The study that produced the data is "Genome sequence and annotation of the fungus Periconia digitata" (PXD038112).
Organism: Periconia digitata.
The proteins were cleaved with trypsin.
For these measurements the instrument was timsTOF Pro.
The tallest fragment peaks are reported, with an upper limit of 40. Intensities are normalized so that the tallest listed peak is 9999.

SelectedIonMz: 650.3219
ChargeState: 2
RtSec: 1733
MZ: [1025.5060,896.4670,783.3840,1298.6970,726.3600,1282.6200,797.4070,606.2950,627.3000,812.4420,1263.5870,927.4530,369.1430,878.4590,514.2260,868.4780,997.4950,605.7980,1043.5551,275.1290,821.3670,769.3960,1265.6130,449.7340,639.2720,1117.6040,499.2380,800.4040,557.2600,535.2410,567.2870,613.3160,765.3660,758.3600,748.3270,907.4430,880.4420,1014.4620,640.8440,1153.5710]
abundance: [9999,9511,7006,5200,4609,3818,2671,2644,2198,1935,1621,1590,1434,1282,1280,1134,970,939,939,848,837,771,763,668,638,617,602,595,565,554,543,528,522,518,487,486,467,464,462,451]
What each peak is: 275.1290 y3, 557.2600 y6-NH3, 726.3600 b7, 765.3660 b8-H2O, 783.3840 b8, 868.4780 a9, 878.4590 b9-H2O, 896.4670 b9, 1014.4620 y10-H2O, 1025.5060 b10, 1153.5710 b11
Peptide: VPATEDLGLEQGA (prob. 0.80)
Measured neutral mass: 1298.629 Da